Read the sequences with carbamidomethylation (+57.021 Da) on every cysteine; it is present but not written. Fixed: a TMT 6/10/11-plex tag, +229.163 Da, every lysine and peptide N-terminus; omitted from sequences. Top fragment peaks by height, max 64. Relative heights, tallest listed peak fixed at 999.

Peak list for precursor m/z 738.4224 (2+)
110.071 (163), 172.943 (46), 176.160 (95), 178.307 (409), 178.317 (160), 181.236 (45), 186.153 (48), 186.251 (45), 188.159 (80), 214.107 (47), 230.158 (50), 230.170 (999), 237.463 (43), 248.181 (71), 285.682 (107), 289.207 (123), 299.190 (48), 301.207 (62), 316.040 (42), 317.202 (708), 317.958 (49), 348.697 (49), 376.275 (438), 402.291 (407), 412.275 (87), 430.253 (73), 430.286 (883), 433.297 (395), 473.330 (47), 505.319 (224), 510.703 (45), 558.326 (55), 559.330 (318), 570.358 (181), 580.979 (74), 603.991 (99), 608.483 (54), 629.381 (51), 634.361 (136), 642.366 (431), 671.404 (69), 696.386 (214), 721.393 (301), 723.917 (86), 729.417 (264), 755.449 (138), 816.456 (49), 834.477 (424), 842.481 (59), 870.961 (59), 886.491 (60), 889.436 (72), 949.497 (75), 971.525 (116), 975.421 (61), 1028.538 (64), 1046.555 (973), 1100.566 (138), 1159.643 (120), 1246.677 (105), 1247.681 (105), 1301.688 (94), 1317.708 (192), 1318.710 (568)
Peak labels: tag ion (230.170), a1 (289.207), b1 (317.202), y1 (376.275), a2 (402.291), b2-H2O (412.275), b2 (430.286), y2 (505.319), y3 (634.361), b4 (642.366), y4 (721.393), prec-H2O²⁺ (729.417), b5 (755.449), y5 (834.477), b6 (842.481), y6 (949.497), b7 (971.525), y7-H2O (1028.538), y7 (1046.555), b8 (1100.566), y8 (1159.643)
Assignment: SLPDISEEK - 99%
PTMs: only the fixed ones | Elemental formula: C59[13C]8H112N12[15N]2O22 | Mass error: +1.2 ppm | Matched intensity: 60% | Bonds covered: 8 of 8 | Organism: Arabidopsis thaliana
Likely interfering peptide: ITDHPEADKFQSLQSQTHGK, charge 4, m/z 739.40; its peaks: y2 (433.297), b3 (559.330), y3 (570.358), y4 (671.404), b4 (696.386), y6 (886.491)

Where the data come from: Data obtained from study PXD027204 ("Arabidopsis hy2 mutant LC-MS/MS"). Source organism: Arabidopsis thaliana. Sample conditions: strain: Col-4; material: seedlings; genotype: wild type; medium: half-strength Murashige and Skoog, 1% sucrose, agar; fraction: 5. The proteins underwent trypsin digestion. Mass spectrometer: Orbitrap Fusion Lumos. Fragmentation method: HCD.